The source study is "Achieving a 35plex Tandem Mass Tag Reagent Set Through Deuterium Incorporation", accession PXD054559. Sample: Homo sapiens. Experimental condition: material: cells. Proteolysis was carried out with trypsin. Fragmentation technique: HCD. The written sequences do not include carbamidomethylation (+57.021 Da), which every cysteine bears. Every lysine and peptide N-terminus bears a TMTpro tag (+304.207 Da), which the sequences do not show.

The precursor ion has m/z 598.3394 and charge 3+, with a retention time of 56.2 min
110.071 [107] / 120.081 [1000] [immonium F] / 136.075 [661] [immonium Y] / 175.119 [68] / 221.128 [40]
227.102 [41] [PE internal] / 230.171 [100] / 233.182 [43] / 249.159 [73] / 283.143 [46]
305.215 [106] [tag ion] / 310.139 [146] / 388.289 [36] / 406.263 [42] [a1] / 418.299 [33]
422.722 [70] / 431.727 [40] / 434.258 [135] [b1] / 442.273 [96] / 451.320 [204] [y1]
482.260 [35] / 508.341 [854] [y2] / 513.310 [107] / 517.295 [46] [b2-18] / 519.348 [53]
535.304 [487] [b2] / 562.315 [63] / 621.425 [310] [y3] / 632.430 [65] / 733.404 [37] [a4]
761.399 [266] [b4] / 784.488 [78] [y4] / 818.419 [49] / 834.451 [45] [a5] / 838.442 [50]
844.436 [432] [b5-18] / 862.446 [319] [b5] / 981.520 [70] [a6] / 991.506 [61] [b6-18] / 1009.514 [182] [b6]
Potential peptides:
1. ETPETFYIGK 0.99
Modifications: only the fixed ones; Formula: C71[13C]14H131N13[15N]4O24; Error: +3.3 ppm; Cleavages seen: 8 of 9